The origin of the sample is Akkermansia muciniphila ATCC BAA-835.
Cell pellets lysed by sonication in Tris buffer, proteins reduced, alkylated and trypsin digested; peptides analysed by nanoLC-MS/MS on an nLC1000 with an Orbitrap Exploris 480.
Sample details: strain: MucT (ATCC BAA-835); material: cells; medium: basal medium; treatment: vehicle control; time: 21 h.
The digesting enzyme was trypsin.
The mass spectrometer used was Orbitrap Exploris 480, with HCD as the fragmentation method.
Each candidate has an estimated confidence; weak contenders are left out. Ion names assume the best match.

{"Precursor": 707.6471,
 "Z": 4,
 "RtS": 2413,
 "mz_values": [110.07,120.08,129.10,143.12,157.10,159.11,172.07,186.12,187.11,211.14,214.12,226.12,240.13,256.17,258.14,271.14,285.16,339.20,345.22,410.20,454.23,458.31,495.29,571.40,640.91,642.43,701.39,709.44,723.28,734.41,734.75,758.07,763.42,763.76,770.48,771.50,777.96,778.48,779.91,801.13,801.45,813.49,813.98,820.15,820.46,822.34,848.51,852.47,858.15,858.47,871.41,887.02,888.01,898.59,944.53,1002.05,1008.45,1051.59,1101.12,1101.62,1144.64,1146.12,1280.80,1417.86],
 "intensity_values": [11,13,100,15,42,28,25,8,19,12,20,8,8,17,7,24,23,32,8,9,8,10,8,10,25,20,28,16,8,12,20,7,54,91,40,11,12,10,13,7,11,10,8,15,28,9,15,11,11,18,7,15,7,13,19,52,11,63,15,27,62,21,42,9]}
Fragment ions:
129.10  a2
763.76  y21+++ isotope
1051.59  y19++
1144.64  y21++
763.42  y21+++
1002.05  y18++
1280.80  y12
157.10  b2
770.48  y7
701.39  y19+++
159.11  SV-CO internal
1101.62  y20++ isotope
640.91  y12++
172.07  NG internal
271.14  VNG internal
285.16  NGI internal
214.12  VN internal
642.43  y6
734.75  y20+++ isotope
944.53  y17++
187.11  SV internal
256.17  b3
709.44  y13++
887.02  y16++
1101.12  y20++
898.59  y8
120.08  Imm-F
734.41  y20+++
777.96  y14++
858.15  y24+++
110.07  Imm-H
458.31  y4
571.40  y5
813.49  y15++
1417.86  y13
410.20  b5-NH3
345.22  y3
186.12  VN-CO internal
240.13  GIS-H2O internal
258.14  GIS internal
801.13  y22+++
Candidate sequences:
1) GVVNGISVVDDFAHHPTAIKQAILGLR - 0.99
Modified residues: none
Elemental formula: C127H207N37O36
Precursor mass error: +3.1 ppm
Backbone bonds with an ion: 19 of 26
Protein match: UDP-N-acetylmuramate (Amuc_0681, B2UPY3)
Protein positions: 319-345
Protein's organism: Akkermansia muciniphila
Order taken from the database: G1-V2, N4-G5, P16-I19, G25-R27